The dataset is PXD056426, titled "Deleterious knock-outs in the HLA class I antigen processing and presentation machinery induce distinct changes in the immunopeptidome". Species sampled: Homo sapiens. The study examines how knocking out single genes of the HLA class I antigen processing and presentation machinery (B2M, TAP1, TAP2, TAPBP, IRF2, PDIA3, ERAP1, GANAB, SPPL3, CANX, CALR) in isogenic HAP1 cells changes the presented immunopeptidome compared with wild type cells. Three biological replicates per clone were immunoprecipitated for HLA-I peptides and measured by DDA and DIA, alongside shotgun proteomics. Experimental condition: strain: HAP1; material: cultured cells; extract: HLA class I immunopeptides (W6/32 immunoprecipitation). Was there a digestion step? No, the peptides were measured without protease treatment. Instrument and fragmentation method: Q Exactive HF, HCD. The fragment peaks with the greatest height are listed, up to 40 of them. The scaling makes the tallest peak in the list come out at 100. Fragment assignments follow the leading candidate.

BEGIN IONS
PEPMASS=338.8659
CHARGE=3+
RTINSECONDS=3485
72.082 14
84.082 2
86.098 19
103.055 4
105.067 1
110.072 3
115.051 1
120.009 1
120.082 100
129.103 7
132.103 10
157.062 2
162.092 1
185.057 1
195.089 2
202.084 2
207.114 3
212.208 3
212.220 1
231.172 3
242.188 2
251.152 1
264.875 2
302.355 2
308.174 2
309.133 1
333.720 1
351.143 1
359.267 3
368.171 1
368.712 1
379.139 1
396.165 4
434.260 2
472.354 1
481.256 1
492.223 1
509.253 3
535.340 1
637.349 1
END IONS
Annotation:
| m/z | ion |
|---|---|
| 132.103 | y1 +L |
| 231.172 | y2 +V |
| 359.267 | y3 +K |
| 472.354 | y4 +I |
| 333.720 | y6^2+ +GH |
| 434.260 | y8^2+ +SN |
| 207.114 | a2 |
| 195.089 | int. GH |
| 202.084 | int. SN |
| 242.188 | int. IK |
| 251.152 | int. HI |
| 308.174 | int. GHI |
| 309.133 | int. NGH |
| 396.165 | int. SNGH |
| 72.082 | imm V |
| 84.082 | imm K-17 |
| 86.098 | imm L/I |
| 110.072 | imm H |
| 120.082 | imm F |
ID: FSNGHIKVL (very high)
Modified residues: none | Mass error: +9.9 ppm | Explained intensity: 82% | Bond coverage: 6 of 8 | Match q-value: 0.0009 | Protein match: Activating signal cointegrator 1 complex subunit 3 (ASCC3, Q8N3C0) | Location: 798-806 | Observed mass: 1013.576 Da | Residues the ladder does not order: S2-N3, G4-H5